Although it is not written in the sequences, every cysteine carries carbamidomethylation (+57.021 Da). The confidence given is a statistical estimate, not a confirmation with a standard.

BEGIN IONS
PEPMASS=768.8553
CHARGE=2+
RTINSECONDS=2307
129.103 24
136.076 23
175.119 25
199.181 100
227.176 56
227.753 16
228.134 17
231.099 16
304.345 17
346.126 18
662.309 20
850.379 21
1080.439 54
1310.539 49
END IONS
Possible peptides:
* LLTEDDTSAFCHK (very likely)
Chemical formula: C65H101N17O24S | Theoretical neutral mass: 1535.6926 Da | Mass error: +2.2 ppm | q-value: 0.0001 | Protein: DUF1737 domain-containing protein (Pden_0565, A1AZI3) | Species: Paracoccus denitrificans | Measured neutral mass: 1535.696 Da | Stretches of unproven order: T3-E4, T7-S8, A9-K13
Fragment annotation:
662.309	y5
850.379	y7
1080.439	y9
1310.539	y11
227.176	b2
129.103	y1-18
199.181	a2
231.099	TE internal
346.126	TED internal

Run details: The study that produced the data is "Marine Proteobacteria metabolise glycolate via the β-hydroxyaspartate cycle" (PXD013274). This sample is of Paracoccus denitrificans PD1222 origin. Recorded for this sample: strain: PD1222; material: cells; time: mid-exponential phase; extract: SDS lysate, tryptic peptides (SP3). Cleavage enzyme: trypsin. For these measurements the instrument was Q Exactive.